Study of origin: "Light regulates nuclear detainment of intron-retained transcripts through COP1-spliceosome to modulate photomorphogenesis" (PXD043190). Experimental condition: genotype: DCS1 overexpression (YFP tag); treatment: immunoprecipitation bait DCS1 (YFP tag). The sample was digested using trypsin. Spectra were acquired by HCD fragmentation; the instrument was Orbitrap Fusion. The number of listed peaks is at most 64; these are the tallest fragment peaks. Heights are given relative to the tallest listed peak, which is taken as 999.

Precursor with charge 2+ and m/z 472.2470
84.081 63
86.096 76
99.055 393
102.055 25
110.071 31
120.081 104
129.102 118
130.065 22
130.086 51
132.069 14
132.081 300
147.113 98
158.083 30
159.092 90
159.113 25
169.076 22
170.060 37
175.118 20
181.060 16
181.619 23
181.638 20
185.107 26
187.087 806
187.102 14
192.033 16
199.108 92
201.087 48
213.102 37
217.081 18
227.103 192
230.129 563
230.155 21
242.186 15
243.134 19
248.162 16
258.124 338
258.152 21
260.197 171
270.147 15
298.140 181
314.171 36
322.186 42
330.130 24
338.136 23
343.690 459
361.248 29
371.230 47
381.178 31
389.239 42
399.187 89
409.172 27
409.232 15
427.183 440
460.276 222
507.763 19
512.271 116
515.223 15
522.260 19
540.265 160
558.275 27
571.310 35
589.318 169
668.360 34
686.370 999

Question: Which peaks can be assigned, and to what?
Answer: 84.081 imm. K-17, 86.096 imm. L/I, 102.055 imm. E, 129.102 y1-18, 130.086 y1-17, 147.113 y1, 159.092 imm. W, 199.108 int(PE-28), 201.087 int(EA), 227.103 int(PE), 230.129 a2, 242.186 y2-18, 243.134 int(EL), 258.124 b2, 260.197 y2, 298.140 int(PEA), 314.171 int(AEL), 330.130 int(EAE), 343.690 y6^2+, 371.230 y3-18, 389.239 y3, 427.183 int(PEAE), 460.276 y4, 540.265 int(PEAEL), 571.310 y5-18, 589.318 y5, 668.360 y6-18, 686.370 y6

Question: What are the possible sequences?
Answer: AWPEAELK (99%)

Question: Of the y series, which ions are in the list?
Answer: y1, y2, y3, y4, y5 and y6.